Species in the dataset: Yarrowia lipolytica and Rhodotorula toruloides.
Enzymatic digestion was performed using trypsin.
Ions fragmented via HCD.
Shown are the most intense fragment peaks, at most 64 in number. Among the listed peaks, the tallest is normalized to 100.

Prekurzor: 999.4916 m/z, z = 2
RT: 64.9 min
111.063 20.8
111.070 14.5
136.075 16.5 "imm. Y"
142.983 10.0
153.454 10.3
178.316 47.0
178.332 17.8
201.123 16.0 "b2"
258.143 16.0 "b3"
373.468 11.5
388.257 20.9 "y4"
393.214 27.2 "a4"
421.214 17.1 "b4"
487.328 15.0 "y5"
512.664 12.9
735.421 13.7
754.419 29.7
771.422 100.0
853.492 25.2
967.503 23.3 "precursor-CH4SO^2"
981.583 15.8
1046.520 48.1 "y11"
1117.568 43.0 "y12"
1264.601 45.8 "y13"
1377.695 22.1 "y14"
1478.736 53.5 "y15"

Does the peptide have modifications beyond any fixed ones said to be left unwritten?
Yes, it carries oxidation on M8.

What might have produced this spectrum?
#1 SLGYVTLM[Oxidation]AGDGTNDVGALK	near certain

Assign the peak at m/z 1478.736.
Identity of m/z 1478.736: y15 - the last 15 residues (TLMAGDGTNDVGALK), charge 1+.

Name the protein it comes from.
BY PROTMAP: gi|342320632|gb|EGU12571.1| Endoplasmic reticulum Ca-transporting P-type ATPase [Rhodotorula glutinis ATCC 204091] (FGENESH: predicted gene_1.103, A0A0K3C6G6, Rhodotorula toruloides), residues 889 to 908; number of other genes with the same peptide: 3.